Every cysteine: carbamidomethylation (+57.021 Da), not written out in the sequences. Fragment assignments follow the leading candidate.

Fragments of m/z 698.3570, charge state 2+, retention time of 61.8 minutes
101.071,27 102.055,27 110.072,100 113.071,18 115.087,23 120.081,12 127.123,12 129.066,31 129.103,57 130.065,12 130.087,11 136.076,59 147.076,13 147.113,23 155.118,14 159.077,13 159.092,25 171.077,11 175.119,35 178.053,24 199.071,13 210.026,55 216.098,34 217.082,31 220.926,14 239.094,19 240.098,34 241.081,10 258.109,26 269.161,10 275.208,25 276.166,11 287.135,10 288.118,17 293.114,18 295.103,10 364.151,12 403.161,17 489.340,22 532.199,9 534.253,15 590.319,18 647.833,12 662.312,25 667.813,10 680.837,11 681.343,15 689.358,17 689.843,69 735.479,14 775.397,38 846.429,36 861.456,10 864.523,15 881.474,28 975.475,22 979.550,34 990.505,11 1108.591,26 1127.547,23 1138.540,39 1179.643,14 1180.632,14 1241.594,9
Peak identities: -
Best candidate: unknown

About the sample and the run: This one is from Homo sapiens. Recorded for this sample: material: reconstructed human epidermis. Proteins were cut into peptides with trypsin. The peptides were measured on Q Exactive HF.